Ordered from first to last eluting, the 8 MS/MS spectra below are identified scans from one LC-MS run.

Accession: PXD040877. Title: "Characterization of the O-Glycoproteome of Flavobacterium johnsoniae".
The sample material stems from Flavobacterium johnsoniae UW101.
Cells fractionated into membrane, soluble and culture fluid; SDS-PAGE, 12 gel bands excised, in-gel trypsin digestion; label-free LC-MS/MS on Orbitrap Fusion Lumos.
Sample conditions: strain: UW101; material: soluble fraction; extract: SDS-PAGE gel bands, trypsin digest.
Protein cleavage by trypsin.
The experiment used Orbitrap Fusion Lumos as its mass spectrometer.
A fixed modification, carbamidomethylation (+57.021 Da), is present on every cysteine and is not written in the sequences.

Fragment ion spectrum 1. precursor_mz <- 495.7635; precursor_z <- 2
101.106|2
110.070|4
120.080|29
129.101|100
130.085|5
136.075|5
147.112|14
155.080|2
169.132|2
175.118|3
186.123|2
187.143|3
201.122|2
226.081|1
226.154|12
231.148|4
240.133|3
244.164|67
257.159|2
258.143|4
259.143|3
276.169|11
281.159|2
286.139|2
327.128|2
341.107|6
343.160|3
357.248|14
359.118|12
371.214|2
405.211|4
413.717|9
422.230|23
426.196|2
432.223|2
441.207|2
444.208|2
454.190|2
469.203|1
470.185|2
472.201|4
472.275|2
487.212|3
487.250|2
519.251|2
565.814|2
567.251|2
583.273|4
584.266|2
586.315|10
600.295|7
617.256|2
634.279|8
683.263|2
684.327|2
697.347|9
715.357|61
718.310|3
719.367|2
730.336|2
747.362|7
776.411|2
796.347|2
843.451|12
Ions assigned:
imm. K: 101.106
imm. F: 120.080
y1-18: 129.101
y1-17: 130.085
y1: 147.112
y2-18: 226.154
int. KE-18: 240.133
y2: 244.164
int. KE: 258.143
b2-17: 259.143
b2: 276.169
int. END-18: 341.107
int. NDL: 343.160
y3: 357.248
int. END: 359.118
b3: 405.211
y7-17^2: 413.717
y7^2: 422.230
int. ENDL: 472.201
y4: 472.275
int. KEND: 487.212
p-17^2: 487.250
b4: 519.251
y5: 586.315
b5-17: 617.256
b5: 634.279
y6-18: 697.347
y6: 715.357
a6: 719.367
b6-17: 730.336
b6: 747.362
y7: 843.451
Likeliest peptide: FKENDLPK (confidence 0.99)
Mods: none
Calculated mass: 989.5182 Da

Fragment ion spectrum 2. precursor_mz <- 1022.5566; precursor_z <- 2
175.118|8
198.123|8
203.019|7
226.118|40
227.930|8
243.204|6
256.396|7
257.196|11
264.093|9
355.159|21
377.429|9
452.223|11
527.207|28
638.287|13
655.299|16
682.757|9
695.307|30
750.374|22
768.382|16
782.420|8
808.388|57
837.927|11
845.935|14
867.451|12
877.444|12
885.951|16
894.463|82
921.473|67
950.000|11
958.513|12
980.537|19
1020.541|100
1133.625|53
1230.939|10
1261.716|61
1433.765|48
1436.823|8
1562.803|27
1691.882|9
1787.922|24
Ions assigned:
y1: 175.118
int. PQ-28: 198.123
int. PQ: 226.118
b2: 257.196
int. PQE: 355.159
y3: 452.223
int. PQEGD: 527.207
y5: 638.287
int. PQEGDK: 655.299
y6: 695.307
y7: 808.388
y15^2: 845.935
y16-17^2: 885.951
y16^2: 894.463
y8: 921.473
y17-17^2: 950.000
y17^2: 958.513
y9: 1020.541
y10: 1133.625
y11: 1261.716
y13: 1433.765
y14: 1562.803
y16: 1787.922
Likeliest peptide: KKPQEGDKIVILGGENYR (confidence 0.99)
Mods: none
Calculated mass: 2043.1113 Da

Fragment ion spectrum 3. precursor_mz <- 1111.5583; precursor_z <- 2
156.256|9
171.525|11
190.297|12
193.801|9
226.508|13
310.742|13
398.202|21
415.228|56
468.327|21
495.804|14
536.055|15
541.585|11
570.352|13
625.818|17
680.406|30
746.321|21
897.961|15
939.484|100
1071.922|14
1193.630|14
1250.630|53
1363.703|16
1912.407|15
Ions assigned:
y4-17: 398.202
y4: 415.228
b4: 468.327
b12^2: 625.818
b6: 680.406
y7: 746.321
b9: 939.484
b12: 1250.630
b13: 1363.703
Likeliest peptide: VVIRPDSGDPVDIICGNPNGK (confidence 0.90)
Mods: only the fixed ones
Calculated mass: 2221.1161 Da

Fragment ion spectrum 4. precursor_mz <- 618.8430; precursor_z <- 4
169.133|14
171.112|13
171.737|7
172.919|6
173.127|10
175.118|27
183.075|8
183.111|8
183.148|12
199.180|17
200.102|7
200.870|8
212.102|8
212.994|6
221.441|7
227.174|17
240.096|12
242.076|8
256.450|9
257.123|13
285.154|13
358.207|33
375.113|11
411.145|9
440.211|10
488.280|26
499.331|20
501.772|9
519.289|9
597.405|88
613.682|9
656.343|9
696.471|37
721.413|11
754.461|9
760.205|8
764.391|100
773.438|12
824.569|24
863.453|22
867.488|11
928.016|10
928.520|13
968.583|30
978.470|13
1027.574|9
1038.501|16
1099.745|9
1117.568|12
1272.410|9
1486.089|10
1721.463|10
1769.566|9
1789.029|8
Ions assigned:
b2: 171.112
y1: 175.118
int. AQG: 257.123
int. QGV: 285.154
y5: 597.405
y6: 696.471
y13^2: 721.413
y7: 824.569
Likeliest peptide: VAQGVVDAYKNM(ox)GDAIKVPIIVR (confidence 0.90)
Mods: oxidation on M12
Calculated mass: 2471.3570 Da

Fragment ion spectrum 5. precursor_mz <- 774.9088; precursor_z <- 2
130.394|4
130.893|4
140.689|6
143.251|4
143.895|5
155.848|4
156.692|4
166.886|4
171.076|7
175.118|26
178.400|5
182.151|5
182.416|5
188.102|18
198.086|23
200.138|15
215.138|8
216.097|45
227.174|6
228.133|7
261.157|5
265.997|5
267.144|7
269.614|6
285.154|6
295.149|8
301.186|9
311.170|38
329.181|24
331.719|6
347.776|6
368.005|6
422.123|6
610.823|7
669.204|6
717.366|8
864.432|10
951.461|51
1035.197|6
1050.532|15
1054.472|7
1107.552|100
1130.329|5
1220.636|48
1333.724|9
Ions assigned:
y1: 175.118
a2: 188.102
b2-18: 198.086
int. TL: 215.138
b2: 216.097
int. LI: 227.174
y2-17: 295.149
a3: 301.186
b3-18: 311.170
b3: 329.181
y10^2: 610.823
y5: 717.366
y6: 864.432
y7: 951.461
y8: 1050.532
y9: 1107.552
y10: 1220.636
y11: 1333.724
Likeliest peptide: NTLIGVSFYELHR (confidence 0.99)
Mods: none
Calculated mass: 1547.8096 Da

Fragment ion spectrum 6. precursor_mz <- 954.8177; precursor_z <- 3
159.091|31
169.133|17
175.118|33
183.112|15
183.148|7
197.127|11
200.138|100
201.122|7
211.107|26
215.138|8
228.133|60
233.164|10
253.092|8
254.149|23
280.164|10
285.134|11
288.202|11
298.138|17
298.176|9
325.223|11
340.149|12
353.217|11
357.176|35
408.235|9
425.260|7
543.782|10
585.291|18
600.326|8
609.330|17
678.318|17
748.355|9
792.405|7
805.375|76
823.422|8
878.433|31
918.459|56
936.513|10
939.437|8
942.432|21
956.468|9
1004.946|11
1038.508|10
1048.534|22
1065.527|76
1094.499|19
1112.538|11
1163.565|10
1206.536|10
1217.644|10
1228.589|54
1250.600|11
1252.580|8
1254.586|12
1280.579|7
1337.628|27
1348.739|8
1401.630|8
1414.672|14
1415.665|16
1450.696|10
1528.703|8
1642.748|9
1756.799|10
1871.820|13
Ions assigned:
y1: 175.118
a2: 183.148
b3-18: 280.164
b3: 298.176
b12-18^2: 609.330
y5-64: 678.318
y7-64: 878.433
b9: 936.513
y7: 942.432
y9-64: 1048.534
y9: 1112.538
y10-64: 1163.565
b12-18: 1217.644
y11-64: 1250.600
y12-64: 1337.628
b13: 1348.739
y12: 1401.630
Likeliest peptide: IPSLITSHSPTTIISSDGISIYQM(ox)ER (confidence 0.85)
Mods: oxidation on M24
Calculated mass: 2861.4481 Da

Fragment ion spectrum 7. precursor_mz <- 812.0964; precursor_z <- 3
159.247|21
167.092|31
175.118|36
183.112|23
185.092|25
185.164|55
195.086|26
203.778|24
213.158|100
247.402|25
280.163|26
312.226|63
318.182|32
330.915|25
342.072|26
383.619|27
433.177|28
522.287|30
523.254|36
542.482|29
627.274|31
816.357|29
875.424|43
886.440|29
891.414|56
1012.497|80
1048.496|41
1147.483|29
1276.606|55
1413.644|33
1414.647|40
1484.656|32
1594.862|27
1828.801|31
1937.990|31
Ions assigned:
y1: 175.118
a2: 185.164
b2: 213.158
b3: 312.226
y17^2: 1012.497
y8: 1048.496
y10: 1276.606
Likeliest peptide: LVVVPSLLEAHDIIEMEEIER (confidence 0.90)
Mods: none
Calculated mass: 2433.2825 Da

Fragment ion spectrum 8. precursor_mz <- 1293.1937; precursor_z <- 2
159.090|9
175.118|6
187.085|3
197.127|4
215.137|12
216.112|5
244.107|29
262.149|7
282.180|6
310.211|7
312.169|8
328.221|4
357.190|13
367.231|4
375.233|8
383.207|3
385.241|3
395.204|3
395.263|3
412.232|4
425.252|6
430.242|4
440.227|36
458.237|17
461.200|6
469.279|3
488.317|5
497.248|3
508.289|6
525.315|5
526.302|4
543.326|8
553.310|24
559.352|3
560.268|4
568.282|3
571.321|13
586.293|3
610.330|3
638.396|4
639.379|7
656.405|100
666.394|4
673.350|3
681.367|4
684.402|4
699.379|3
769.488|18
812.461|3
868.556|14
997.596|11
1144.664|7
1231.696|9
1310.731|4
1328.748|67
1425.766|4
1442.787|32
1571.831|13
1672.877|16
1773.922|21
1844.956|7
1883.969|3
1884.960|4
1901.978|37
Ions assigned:
imm. W: 159.090
y1: 175.118
int. IT-18: 197.127
int. IT: 215.137
a2: 216.112
b2: 244.107
y2: 262.149
int. IPA: 282.180
int. VIP: 310.211
int. ITL: 328.221
b3: 357.190
y3: 375.233
int. TLIG: 385.241
int. IPAL: 395.263
a4: 430.242
b4-18: 440.227
b4: 458.237
int. PSFE: 461.200
y4: 488.317
a5: 543.326
b5-18: 553.310
y5: 559.352
int. PSFEV: 560.268
b5: 571.321
y6-18: 638.396
y6-17: 639.379
y6: 656.405
b6-18: 666.394
int. PSFEVI: 673.350
b6: 684.402
y7: 769.488
b8: 812.461
y8: 868.556
y9: 997.596
y10: 1144.664
y11: 1231.696
y12-18: 1310.731
y12: 1328.748
y13-17: 1425.766
y13: 1442.787
y14: 1571.831
y15: 1672.877
y16: 1773.922
y17: 1844.956
y18-18: 1883.969
y18-17: 1884.960
y18: 1901.978
Likeliest peptide: GWITLIGATTENPSFEVIPALLSR (confidence 0.99)
Mods: none
Calculated mass: 2584.3901 Da